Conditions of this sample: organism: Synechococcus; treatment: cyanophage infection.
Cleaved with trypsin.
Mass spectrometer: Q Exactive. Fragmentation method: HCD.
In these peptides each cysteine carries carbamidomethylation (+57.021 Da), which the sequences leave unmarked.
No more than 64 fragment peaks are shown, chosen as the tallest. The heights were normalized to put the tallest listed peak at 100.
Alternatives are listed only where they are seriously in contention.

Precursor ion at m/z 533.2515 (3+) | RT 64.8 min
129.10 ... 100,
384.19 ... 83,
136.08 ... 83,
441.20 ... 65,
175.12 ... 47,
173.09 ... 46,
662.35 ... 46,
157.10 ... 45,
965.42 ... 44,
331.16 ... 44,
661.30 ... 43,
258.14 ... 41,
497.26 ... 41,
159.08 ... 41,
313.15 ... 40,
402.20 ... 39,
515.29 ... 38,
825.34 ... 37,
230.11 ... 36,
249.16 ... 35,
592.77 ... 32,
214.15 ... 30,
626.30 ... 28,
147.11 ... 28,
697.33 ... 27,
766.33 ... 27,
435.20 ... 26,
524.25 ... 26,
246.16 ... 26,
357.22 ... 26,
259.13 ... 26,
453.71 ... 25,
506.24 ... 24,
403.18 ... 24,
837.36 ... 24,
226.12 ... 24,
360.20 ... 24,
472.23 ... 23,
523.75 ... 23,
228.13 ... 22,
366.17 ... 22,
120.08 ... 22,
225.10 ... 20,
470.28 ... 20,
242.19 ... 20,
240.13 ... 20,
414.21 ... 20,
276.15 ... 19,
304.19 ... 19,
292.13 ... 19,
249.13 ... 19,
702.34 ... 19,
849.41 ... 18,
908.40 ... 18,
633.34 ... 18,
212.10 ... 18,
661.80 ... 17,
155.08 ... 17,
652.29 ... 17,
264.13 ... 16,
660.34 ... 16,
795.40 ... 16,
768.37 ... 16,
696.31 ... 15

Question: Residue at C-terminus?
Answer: Arginine, written R.

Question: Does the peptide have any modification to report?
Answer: The answer is no.

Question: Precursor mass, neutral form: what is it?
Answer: Neutral mass = 3 × (m/z − 1.00728) = 1596.733 Da.

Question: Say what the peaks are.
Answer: {"y1 +R": 175.12, "y2 +A": 246.16, "y3 +N": 360.20, "y4 +H": 497.26, "y4++": 249.13, "y5 +E": 626.30, "y6 +A": 697.33, "y7 +A": 768.37, "y11++": 592.77, "y12+++ +H": 441.20, "b3 +YLH": 414.21, "y12-H2O++": 652.29, "a2": 249.16, "immonium Y": 136.08}

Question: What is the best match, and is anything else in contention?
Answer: YLHSAEEAAEHNAR, very high